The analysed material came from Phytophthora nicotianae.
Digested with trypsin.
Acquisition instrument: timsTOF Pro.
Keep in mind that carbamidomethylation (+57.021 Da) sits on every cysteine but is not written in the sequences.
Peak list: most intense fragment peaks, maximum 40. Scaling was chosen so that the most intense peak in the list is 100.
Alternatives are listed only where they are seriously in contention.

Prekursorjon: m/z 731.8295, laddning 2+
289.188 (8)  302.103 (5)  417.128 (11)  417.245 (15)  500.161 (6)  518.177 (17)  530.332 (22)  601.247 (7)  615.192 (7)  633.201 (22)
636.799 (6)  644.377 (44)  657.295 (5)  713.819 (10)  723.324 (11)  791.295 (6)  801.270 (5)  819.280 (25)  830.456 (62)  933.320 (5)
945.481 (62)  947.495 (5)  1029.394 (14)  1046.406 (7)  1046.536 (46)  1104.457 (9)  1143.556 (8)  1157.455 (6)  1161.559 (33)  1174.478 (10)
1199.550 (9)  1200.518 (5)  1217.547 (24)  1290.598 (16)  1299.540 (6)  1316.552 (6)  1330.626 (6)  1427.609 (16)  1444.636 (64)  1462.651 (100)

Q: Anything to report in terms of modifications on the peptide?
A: Modifications to report: none.

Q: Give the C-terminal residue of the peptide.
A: K = lysine.

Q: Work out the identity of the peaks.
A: 1462.65 precursor, 830.46 y7, 945.48 y8, 1046.54 y9, 644.38 y6, 1161.56 y10, 819.28 b7, 530.33 y5, 633.20 b6, 518.18 b5, 1290.60 y11, 417.25 y4, 1029.39 b9-NH3, 417.13 b4, 723.32 precursor-NH3++, 1174.48 b10, 1143.56 y10-H2O, 289.19 y3, 615.19 b6-H2O, 1046.41 b9, 500.16 b5-H2O, 1316.55 b12, 1157.46 b10-NH3, 636.80 y11-H2O++, 801.27 b7-H2O, 933.32 b8, 302.10 b3

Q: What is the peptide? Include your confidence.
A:
1) GDEDTDWNLQAAK (prob. 0.99)

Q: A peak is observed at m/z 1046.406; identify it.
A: The peak at m/z 1046.406 is b9: the first 9 residues (GDEDTDWNL), charge 1+.